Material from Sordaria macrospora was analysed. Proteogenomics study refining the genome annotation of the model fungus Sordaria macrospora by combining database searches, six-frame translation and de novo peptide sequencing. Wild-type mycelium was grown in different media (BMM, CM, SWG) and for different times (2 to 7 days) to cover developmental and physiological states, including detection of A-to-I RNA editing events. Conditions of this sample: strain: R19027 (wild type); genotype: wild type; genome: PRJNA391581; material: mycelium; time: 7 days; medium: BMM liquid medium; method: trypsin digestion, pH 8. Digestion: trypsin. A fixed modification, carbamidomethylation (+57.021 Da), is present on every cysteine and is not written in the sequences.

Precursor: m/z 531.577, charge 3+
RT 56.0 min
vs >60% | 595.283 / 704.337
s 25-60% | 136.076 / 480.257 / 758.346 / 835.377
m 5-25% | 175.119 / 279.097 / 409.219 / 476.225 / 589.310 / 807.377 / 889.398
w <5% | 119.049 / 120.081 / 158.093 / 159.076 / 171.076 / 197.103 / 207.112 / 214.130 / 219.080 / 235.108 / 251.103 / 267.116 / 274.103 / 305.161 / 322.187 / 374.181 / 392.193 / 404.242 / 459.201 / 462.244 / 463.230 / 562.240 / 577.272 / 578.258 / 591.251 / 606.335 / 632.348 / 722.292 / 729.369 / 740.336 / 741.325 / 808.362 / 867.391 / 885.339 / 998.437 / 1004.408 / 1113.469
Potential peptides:
1. GRFDIDMYDASFR, probability 99%
Modified residues: none; Chemical formula: C70H101N19O22S; Monoisotopic mass: 1591.7089 Da; Explained intensity: 93%; Cleavages seen: 10 of 12; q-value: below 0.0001; Protein match: FACT complex subunit POB3 (SMACR_02295, A0A8S8ZKF7); Protein positions: 243-255; Species: Sordaria macrospora; Observed mass: 1591.709 Da; Order not shown by the fragments: G1-R2, F3-D4
Labelled peaks:
120.081: imm F
136.076: imm Y
158.093: y1-NH3
159.076: int AS
175.119: y1
197.103: b2-NH3
207.112: int SF-CO
214.130: b2
235.108: int SF
251.103: int YD-CO
274.103: int DAS
279.097: int YD
305.161: y2-NH3
322.187: y2
392.193: y3-NH3
409.219: y3
459.201: b4-NH3
462.244: y4-H2O
463.230: y4-NH3
476.225: b4
480.257: y4
577.272: y5-H2O
578.258: y5-NH3
589.310: b5
595.283: y5
704.337: b6
740.336: y6-H2O
741.325: y6-NH3
758.346: y6
807.377: a7
835.377: b7
998.437: b8
1004.408: y8
1113.469: b9